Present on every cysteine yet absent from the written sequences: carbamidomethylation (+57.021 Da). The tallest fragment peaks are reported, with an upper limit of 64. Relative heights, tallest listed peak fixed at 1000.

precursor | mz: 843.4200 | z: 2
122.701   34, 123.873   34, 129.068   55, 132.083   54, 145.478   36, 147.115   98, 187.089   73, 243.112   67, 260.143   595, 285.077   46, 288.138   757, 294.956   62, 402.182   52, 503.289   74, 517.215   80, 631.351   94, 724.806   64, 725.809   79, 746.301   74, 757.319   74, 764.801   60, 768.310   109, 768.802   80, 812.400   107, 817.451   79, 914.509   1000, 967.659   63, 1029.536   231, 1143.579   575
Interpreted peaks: y1 at 147.12 | y4 at 503.29 | y5 at 631.35 | y7 at 817.45 | y8 at 914.51 | y9 at 1029.54 | y10 at 1143.58 | internal TW-CO at 260.14 | internal TW at 288.14 | internal TWN at 402.18 | internal TWND at 517.22
Top candidate: [Acetyl]-GRTWNDPSVQQDIK, probability 98%
Mods: acetylation on the N-terminus | Chemical formula: C72H112N22O25 | Theoretical neutral mass: 1684.8169 Da | Precursor mass error: +5.1 ppm | Protein's organism: Homo sapiens | Measured neutral mass: 1684.825 Da

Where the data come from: The sample was taken from Homo sapiens. Tandem mass spectra were obtained by HCD.